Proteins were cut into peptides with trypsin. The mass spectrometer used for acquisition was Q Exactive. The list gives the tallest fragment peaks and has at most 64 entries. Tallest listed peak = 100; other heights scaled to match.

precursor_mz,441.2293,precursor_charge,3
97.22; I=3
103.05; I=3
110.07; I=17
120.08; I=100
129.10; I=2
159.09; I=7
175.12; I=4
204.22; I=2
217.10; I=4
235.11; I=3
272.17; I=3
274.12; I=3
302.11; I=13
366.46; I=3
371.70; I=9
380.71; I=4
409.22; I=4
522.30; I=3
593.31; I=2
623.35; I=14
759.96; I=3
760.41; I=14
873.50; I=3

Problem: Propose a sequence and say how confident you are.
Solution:
  FDWLHTLFSR [99%]

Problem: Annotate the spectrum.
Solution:
y1 175.12
y3 409.22
y4 522.30
y5 623.35
y6 760.41
y6++ 380.71
y7 873.50
y6-H2O++ 371.70
a2 235.11
int. DW-CO 274.12
int. DW 302.11
imm(H) 110.07
imm(F) 120.08
imm(W) 159.09

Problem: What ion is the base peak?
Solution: m/z: 120.08 | Ion: imm(F) | Description: the immonium ion of phenylalanine

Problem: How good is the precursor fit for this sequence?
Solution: Against the calculated m/z of 441.2278, the error is +3.4 ppm.

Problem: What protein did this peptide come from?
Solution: Cell shape-determining protein MreB (mreB, A0A7Y4M679), residues 2 to 11.

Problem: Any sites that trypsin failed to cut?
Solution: Count: 0.